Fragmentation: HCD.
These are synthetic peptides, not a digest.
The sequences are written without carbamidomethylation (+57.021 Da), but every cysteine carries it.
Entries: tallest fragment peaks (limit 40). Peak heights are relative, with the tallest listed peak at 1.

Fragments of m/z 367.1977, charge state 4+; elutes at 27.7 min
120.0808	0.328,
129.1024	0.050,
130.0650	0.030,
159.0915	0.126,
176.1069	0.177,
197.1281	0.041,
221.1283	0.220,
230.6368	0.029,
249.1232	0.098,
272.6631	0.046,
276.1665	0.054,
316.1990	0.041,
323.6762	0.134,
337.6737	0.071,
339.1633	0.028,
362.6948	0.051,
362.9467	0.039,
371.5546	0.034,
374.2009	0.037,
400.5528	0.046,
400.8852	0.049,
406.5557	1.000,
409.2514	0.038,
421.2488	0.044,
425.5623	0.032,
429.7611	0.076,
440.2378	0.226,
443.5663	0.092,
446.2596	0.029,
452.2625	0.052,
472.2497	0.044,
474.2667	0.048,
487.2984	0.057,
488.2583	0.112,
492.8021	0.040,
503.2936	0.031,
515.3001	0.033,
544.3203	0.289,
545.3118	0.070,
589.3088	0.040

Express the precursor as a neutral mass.
1464.762 Da [(m/z − 1.00728) × 4].

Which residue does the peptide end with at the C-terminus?
Lysine [K].

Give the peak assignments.
120.0808 → imm. F
129.1024 → y1-H2O
159.0915 → imm. W
221.1283 → a2
249.1232 → b2
272.6631 → y5++
362.6948 → precursor-H2O++++
362.9467 → precursor-H2O++++ 13C
374.2009 → y9+++
406.5557 → y10+++
440.2378 → y11+++
487.2984 → y4
488.2583 → internal PRSF
544.3203 → y5
589.3088 → b5

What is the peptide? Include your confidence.
1. FTPRSFWGSRPK, 0.98

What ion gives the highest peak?
At m/z 406.5557 the ion is y10+++, which denotes the last 10 residues (PRSFWGSRPK), charge 3+.

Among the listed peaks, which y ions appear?
y4, y5, y9, y10 and y11.

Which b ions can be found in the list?
b2 and b5.

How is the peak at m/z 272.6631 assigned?
Identity of m/z 272.6631: y5++ - the last 5 residues (GSRPK), charge 2+.